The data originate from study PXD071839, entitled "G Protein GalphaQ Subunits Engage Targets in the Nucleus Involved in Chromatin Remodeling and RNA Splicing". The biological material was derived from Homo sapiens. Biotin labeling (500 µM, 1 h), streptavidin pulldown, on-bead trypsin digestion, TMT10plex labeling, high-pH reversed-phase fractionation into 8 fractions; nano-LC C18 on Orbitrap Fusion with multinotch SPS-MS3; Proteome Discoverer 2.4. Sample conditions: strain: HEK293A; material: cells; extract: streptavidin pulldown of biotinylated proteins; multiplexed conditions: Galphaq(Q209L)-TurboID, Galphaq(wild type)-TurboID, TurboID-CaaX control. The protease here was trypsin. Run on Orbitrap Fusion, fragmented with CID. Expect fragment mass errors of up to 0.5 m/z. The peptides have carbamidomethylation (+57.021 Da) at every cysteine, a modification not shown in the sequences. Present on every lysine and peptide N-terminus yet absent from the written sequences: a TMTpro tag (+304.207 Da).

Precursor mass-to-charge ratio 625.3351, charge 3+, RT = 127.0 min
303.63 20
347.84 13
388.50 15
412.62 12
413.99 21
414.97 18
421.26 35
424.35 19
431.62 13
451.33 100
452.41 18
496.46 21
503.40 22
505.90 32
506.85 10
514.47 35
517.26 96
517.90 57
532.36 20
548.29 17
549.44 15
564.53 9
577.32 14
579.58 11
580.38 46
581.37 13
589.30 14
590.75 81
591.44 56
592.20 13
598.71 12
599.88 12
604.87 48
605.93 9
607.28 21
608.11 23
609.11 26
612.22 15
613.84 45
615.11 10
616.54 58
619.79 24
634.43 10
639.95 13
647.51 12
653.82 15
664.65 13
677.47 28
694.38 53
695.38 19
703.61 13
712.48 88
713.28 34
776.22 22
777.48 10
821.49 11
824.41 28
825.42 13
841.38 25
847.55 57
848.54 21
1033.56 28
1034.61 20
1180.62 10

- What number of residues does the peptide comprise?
  10 residues in total.

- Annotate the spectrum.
  451.33 [y1+], 580.38 [y2+], 694.38 [y3+], 347.84 [y3++], 841.38 [y4+], 421.26 [y4++], 514.47 [y5++], 847.55 [b5+], 424.35 [b5++], 1033.56 [b6+], 517.26 [b6++], 1180.62 [b7+], 590.75 [b7++], 712.48 [b9++], 824.41 [y4-NH3+], 548.29 [a2+], 452.41 [y1+ M+1], 581.37 [y2+ M+1], 695.38 [y3+ M+1], 825.42 [y4-NH3+ M+1], 848.54 [b5+ M+1], 1034.61 [b6+ M+1]

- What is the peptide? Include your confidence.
  RDAEAWFNEK [99%]

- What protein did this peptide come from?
  Keratin, type I cytoskeletal 25 (KRT25, Q7Z3Z0), residues 268 to 277; number of other genes with the same peptide: 1.

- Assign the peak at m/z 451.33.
  What appears at m/z 451.33 is y1+, namely the last residue (K), charge 1+.